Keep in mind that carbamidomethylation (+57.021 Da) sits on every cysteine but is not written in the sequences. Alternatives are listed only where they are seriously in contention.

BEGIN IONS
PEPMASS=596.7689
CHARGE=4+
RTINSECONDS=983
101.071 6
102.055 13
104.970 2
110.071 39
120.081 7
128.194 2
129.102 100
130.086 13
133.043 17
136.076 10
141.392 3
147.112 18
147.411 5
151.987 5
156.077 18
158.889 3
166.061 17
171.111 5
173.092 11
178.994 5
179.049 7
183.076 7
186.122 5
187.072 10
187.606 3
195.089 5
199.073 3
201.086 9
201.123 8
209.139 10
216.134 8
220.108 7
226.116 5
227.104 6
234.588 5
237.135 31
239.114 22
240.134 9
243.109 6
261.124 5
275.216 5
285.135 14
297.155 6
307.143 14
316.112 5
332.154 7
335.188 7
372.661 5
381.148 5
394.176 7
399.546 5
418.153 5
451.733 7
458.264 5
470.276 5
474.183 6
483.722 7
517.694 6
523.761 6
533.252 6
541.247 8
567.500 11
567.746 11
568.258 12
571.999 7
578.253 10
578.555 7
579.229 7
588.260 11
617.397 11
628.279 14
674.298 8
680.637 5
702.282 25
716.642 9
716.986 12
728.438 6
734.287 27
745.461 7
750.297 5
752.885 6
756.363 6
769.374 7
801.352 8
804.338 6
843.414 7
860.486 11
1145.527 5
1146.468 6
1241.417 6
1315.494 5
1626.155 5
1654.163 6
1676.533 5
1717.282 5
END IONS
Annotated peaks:
y1 +K: 147.112
y2 +C: 307.143
y3 +S: 394.176
y4 +F: 541.247
y5 +S: 628.279
y6 +K: 756.363
y7 +S: 843.414
y13(2+): 804.338
y18(3+): 716.642
y19(4+) +H: 571.999
b2 +VH: 237.135
y1-18: 129.102
y1-17: 130.086
a2: 209.139
PVECSE internal: 702.282
Imm-E: 102.055
Imm-H: 110.071
Imm-F: 120.081
Imm-C(cam): 133.043
Proposed peptides:
* VHTGERPVECSECSKSFSCK [0.90]
Modified residues: only the fixed ones | Chemical formula: C96H154N30O35S3 | Calculated mass: 2383.0355 Da | Intensity explained: 38% | Order taken from the database: T3-P7, V8-C13

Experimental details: The sample: run type: standard. Fragmented using HCD. Sample: chemically synthesised peptides.